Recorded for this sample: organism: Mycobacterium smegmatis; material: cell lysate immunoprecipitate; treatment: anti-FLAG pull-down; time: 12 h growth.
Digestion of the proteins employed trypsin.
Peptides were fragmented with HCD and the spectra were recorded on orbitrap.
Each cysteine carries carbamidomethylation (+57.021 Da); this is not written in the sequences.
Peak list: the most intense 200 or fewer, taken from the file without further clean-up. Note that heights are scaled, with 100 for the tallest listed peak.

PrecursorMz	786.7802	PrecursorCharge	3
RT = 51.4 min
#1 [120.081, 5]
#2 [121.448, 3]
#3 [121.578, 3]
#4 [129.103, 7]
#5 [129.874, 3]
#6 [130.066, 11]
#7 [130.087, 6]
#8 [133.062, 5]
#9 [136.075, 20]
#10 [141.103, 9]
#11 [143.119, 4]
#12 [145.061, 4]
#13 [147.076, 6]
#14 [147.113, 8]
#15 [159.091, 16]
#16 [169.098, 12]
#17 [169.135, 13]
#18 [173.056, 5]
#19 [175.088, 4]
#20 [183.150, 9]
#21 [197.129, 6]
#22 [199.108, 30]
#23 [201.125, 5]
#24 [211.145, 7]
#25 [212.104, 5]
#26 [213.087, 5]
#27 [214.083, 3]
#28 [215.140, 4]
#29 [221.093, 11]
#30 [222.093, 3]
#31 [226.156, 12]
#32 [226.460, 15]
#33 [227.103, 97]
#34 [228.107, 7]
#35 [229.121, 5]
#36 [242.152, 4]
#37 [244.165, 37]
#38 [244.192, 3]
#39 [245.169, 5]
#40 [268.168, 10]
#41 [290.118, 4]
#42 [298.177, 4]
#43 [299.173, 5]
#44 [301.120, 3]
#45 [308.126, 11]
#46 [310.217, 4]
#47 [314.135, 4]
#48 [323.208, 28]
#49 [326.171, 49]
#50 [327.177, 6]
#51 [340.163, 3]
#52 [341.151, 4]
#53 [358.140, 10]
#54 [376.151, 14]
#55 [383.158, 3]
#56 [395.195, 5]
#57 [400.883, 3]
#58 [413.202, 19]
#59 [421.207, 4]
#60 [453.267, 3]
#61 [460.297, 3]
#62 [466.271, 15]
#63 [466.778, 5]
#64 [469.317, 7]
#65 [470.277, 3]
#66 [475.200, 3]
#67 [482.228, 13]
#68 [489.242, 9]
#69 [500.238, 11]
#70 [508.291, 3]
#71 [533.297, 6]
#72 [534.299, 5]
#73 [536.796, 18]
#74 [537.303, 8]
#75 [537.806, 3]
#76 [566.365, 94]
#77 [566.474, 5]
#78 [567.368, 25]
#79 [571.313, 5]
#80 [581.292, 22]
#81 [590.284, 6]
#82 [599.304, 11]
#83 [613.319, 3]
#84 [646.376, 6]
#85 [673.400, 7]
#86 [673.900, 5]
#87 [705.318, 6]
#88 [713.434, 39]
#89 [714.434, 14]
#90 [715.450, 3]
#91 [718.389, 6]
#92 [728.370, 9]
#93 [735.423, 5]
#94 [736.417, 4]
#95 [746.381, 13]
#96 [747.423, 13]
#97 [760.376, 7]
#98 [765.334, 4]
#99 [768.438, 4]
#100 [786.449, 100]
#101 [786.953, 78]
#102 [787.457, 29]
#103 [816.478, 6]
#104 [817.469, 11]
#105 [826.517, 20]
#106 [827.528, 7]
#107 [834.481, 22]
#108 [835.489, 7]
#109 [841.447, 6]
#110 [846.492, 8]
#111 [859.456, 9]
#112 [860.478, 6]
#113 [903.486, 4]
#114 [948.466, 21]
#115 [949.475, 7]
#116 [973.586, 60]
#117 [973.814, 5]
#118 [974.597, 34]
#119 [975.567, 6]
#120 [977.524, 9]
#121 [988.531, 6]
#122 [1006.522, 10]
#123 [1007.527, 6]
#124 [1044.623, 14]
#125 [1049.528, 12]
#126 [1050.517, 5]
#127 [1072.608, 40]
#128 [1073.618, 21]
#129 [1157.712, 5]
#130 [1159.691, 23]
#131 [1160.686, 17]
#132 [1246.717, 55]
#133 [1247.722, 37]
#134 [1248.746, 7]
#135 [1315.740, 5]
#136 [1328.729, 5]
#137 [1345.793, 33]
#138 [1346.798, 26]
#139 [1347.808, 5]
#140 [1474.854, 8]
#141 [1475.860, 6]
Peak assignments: 147.113 is y1 +K, 533.297 is y5, 646.376 is y6 +I, 747.423 is y7 +T, 846.492 is y8 +V, 536.796 is y10++ +PE, 735.423 is b7, 834.481 is b8 +V, 466.271 is b9++ +P, 1044.623 is b10 +I, 1157.712 is b11 +I, 129.103 is y1-H2O, 130.087 is y1-NH3, 323.208 is b3-H2O, 718.389 is b7-NH3, 816.478 is b8-H2O, 817.469 is b8-NH3, 537.303 is y10++ 13C, 537.806 is y10++ 13C2, 835.489 is b8 13C
Sequence: QVLSHGLVPIIEPEVTISIADK, very strong, 99%
Matched intensity: 11%
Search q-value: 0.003
Precursor neutral mass: 2357.319 Da